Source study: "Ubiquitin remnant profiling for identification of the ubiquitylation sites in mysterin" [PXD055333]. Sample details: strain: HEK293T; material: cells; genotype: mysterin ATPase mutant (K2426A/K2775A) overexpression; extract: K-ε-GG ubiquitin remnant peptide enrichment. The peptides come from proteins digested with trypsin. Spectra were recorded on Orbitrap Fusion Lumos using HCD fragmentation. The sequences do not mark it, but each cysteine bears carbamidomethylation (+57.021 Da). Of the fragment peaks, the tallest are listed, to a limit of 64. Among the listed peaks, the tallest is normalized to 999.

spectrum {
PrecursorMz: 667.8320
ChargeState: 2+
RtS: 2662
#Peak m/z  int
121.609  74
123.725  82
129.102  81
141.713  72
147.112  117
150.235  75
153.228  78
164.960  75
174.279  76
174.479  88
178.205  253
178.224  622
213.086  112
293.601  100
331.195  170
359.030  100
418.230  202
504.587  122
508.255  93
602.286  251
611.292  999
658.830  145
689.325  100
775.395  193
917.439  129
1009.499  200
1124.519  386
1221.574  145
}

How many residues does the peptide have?
The peptide is 11 residues long.

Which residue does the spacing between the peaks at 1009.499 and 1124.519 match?
The difference is 115.020, which corresponds to aspartate (D), residue mass 115.027.

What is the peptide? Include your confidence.
LPDSFK[GG]DSPSK
Confidence: high

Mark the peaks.
- 611.29: y10++
- 1124.52: y9
- 602.29: y10-H2O++
- 418.23: y4
- 1009.50: y8
- 775.40: y6
- 331.20: y3
- 1221.57: y10
- 658.83: prec-H2O++
- 917.44: b7
- 147.11: y1
- 213.09: int. PD
- 689.33: int. PDSFK[GG]
- 129.10: y1-H2O

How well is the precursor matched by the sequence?
We calculate m/z 667.8330, so the error is -1.5 ppm.